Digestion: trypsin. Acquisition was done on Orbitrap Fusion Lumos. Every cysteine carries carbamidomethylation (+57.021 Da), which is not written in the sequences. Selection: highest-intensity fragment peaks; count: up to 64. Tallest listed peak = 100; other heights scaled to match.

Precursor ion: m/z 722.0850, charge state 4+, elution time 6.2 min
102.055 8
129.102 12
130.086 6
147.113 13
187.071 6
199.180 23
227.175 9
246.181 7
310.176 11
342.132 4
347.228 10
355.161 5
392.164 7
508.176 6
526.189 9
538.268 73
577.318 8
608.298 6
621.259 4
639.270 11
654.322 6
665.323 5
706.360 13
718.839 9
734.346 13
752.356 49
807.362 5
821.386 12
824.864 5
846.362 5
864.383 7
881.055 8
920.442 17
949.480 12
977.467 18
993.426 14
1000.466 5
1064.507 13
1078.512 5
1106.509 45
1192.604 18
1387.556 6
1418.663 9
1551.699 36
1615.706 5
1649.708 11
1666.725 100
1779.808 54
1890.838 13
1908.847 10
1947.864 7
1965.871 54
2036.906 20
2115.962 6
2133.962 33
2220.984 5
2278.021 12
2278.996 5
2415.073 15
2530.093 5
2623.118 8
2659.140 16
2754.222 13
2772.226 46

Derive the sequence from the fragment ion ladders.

Charge 4+ and m/z 722.0850 put the neutral mass of the precursor at 2884.311 Da.

Beginning at water plus a proton (19.018), read the y ions from the C-terminus:
y1 147.113: +128.095 = K
y2 246.181: +99.068 = V
y3 347.228: +101.047 = T
y5 577.318: +230.090 = maybe E + T, or M + V; order not shown
y6 706.360: +129.042 = E
y7 821.386: +115.026 = D
y8 949.480: +128.094 = K
y9 1064.507: +115.027 = D
y10 1192.604: +128.097 = K
y ion 1551.699: +359.095 = a gap, left open
y ion 1666.725: +115.026 = D
y ion 1779.808: +113.083 = L/I
y ion 1908.847: +129.039 = E
y ion 1965.871: +57.024 = G
y ion 2036.906: +71.035 = A
y ion 2133.962: +97.056 = P
y ion 2220.984: +87.022 = S
y ion 2278.021: +57.037 = G
y ion 2415.073: +137.052 = H
y ion 2530.093: +115.020 = D
y ion 2659.140: +129.047 = E
y ion 2772.226: +113.086 = L/I
From the last y ion to the whole peptide (MH+): 113.09 = L/I

Beginning at a proton (1.007), read the b ions from the N-terminus:
b2 227.175: +226.168 = a mass that would fit L/I + L/I
b ion 608.298: +381.123 = a gap, left open
b ion 665.323: +57.025 = G
b ion 752.356: +87.033 = S
b ion 920.442: +168.086 = maybe A + P; order not shown
b ion 977.467: +57.025 = G
b ion 1106.509: +129.042 = E

Sequence with mass gaps: LLEDHGSPAGELD[359.095 Da]KDKDE[230.090 Da]TVK. Each L may be isoleucine.

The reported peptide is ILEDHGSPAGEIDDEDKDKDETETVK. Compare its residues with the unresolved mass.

359.095: DED, 359.096 by calculation
230.090: TE, 230.090 by calculation
The peptide's calculated mass is 2884.310 Da.

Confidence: 99%
Annotation:
147.113  y1
246.181  y2
347.228  y3
577.318  y5
706.360  y6
821.386  y7
949.480  y8
1064.507  y9
1192.604  y10
654.322  y11++
718.839  y12++
1551.699  y13
1666.725  y14
1779.808  y15
1908.847  y16
1965.871  y17
2036.906  y18
2133.962  y19
2220.984  y20
2278.021  y21
2415.073  y22
2530.093  y23
2659.140  y24
2772.226  y25
227.175  b2
608.298  b5
665.323  b6
752.356  b7
920.442  b9
977.467  b10
1106.509  b11
129.102  y1-H2O
130.086  y1-NH3
1418.663  y12-H2O
1649.708  y14-NH3
824.864  y14-H2O++
1890.838  y16-H2O
1947.864  y17-H2O
2115.962  y19-H2O
2754.222  y25-H2O
734.346  b7-H2O
2623.118  b24-NH3
199.180  a2
1078.512  a11
187.071  internal GE
355.161  internal PAGE
102.055  Imm-E